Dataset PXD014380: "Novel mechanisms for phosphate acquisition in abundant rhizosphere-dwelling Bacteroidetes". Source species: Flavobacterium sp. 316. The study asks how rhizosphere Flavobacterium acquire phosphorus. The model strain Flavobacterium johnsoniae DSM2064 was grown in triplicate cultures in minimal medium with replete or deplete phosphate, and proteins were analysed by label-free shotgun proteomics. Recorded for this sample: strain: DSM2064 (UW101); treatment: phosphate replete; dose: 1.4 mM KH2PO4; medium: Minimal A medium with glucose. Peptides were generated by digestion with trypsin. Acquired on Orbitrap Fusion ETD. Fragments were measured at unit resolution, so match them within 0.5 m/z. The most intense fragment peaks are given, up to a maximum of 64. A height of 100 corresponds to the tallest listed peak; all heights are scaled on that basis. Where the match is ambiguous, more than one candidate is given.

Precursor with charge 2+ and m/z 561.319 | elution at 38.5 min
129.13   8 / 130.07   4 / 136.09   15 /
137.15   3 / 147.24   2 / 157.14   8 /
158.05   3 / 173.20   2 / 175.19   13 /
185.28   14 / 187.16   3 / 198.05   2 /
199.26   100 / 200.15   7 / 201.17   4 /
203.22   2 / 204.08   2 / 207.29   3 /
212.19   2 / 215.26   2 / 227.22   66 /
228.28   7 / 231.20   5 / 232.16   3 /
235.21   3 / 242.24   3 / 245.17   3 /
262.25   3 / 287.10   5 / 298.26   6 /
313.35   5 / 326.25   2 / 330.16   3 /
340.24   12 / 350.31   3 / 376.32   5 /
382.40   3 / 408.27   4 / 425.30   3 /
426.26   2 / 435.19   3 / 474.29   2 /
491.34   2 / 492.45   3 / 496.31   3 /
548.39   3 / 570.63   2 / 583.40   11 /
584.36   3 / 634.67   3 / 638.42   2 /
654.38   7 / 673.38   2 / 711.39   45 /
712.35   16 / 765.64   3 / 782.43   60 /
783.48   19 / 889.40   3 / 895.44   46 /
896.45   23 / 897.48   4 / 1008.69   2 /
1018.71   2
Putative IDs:
- LIIAGASAYSR - 75%
- IIIAGASAYSR - 20%
Mass alone cannot separate the I and L versions.
Observed mass: 1120.623 Da
Identified fragments (first sequence):
m/z 199.26: a2
m/z 227.22: b2
m/z 782.43: y8
m/z 895.44: y9
m/z 711.39: y7
m/z 896.45: y9 isotope
m/z 783.48: y8 isotope
m/z 712.35: y7 isotope
m/z 136.09: Imm-Y
m/z 175.19: y1
m/z 340.24: b3
m/z 583.40: y5
m/z 157.14: y1-18
m/z 654.38: y6
m/z 408.27: y3-17
m/z 245.17: y2-17
m/z 425.30: y3
m/z 496.31: y4
m/z 262.25: y2
m/z 584.36: y5 isotope